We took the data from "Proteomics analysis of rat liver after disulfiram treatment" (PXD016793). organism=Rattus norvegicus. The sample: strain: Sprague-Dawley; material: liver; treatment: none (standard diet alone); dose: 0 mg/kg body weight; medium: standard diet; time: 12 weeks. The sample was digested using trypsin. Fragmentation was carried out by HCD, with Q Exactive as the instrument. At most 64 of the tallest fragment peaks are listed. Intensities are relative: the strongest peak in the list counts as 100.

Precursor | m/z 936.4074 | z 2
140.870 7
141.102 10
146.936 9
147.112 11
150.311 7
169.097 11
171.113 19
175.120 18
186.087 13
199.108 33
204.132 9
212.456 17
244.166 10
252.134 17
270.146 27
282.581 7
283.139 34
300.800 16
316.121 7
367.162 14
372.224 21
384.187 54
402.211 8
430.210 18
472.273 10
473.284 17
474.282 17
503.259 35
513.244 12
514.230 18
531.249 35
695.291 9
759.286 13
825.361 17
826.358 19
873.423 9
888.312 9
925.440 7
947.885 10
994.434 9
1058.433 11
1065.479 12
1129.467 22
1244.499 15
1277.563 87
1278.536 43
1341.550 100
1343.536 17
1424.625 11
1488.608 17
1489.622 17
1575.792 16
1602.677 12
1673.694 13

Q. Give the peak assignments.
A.
141.102 → PA-CO internal
169.097 → PA internal
171.113 → a2
175.120 → y1
186.087 → AN internal
199.108 → b2
252.134 → b3-H2O
270.146 → b3
283.139 → PAN internal
367.162 → b4-NH3
384.187 → b4
430.210 → PANF internal
503.259 → a5
513.244 → b5-H2O
514.230 → b5-NH3
531.249 → b5
695.291 → y5-CH4SO
759.286 → y5
994.434 → y8-CH4SO
1058.433 → y8
1065.479 → y9-CH4SO
1129.467 → y9
1244.499 → y10
1341.550 → y11
1424.625 → y12-CH4SO
1488.608 → y12
1489.622 → y12 13C
1602.677 → y13
1673.694 → y14

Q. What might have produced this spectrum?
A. TPANFPDAGLEM[Oxidation]NYC[Carbamidomethyl]R
Confidence in the match: near certain
Alternative assignments: none in contention

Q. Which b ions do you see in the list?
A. b2, b3, b4 and b5.